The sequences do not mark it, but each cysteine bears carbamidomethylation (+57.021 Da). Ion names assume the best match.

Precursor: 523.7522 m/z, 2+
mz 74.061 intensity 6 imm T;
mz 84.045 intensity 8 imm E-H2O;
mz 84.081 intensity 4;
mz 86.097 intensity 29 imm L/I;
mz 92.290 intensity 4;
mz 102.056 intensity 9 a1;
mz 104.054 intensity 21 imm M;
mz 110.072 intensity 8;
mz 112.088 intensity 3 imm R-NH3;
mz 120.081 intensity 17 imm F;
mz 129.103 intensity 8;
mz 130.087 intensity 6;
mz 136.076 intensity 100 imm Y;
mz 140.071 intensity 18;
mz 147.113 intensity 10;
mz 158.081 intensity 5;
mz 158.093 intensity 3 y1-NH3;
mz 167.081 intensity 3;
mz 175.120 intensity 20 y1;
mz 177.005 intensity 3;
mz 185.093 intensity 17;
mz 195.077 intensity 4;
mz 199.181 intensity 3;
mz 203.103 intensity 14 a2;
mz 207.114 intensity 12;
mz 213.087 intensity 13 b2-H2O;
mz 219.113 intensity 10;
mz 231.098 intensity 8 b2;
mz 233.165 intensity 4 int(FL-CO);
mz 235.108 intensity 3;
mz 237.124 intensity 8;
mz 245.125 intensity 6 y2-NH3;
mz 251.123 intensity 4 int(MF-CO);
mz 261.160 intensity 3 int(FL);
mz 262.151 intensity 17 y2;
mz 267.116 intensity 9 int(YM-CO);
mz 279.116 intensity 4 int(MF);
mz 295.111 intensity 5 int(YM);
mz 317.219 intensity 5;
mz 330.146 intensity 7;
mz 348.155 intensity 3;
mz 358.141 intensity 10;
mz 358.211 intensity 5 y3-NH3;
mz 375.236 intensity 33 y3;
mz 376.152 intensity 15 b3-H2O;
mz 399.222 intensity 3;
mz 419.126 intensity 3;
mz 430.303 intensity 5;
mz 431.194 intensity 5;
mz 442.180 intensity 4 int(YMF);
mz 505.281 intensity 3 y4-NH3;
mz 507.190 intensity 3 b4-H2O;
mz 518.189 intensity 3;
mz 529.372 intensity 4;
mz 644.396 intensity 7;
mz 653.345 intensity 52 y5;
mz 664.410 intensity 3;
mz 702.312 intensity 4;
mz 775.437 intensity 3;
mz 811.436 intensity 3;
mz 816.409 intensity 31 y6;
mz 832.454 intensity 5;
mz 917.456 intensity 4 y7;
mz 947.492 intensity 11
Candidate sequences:
1) ETYMFLSR | confident, 99%
Mods: none
Elemental formula: C47H71N11O14S
Explained intensity: 68%
Bond coverage: 6 of 7
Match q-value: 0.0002

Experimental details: Species: Fusarium graminearum. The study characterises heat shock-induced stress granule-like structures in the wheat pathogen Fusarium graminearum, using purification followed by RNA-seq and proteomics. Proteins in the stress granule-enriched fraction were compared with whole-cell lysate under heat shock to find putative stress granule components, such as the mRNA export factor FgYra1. Experimental condition: extract: stress granule-enriched fraction. The protein sample was treated with trypsin for digestion. Measurements were performed with Q Exactive as the instrument.